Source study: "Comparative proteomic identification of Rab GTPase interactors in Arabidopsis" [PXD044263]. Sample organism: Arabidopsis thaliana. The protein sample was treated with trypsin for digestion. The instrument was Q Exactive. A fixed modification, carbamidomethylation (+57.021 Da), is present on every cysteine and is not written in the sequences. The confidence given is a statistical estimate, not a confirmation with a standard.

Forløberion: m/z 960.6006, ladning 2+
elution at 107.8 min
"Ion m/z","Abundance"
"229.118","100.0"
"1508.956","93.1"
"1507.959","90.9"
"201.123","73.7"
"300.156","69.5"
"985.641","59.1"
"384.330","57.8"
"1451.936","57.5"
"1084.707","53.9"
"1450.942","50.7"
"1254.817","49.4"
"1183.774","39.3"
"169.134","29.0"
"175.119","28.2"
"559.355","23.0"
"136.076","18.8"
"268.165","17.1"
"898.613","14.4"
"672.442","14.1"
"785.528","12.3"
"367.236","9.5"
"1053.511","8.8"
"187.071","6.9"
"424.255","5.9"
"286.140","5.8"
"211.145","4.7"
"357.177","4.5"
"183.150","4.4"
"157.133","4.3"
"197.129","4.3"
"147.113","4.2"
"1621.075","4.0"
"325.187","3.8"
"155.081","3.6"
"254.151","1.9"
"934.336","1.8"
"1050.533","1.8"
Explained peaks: int GP 155.081 | int PV-28 169.134 | y1 175.119 | int PV 197.129 | a2 201.123 | b2 229.118 | int GPV 254.151 | int IGP 268.165 | b3 300.156 | int GPVA 325.187 | int IGPV 367.236 | y5 559.355 | y6 672.442 | y7 785.528 | y8 898.613 | y9 985.641 | y10 1084.707 | y11 1183.774 | y12 1254.817 | y14 1450.942 | y14 iso1 1451.936 | y15 1507.959 | y15 iso1 1508.956
Proposed peptide: DIAIGPVAVVSLLLGTLLR
Estimated probability: 0.99
Modified residues: none
Calculated mass: 1919.1819 Da
Mass error: +2.5 ppm
Backbone bonds with an ion: 13 of 18
Order not shown by the fragments: D1-I2, P6-V7, G15-L18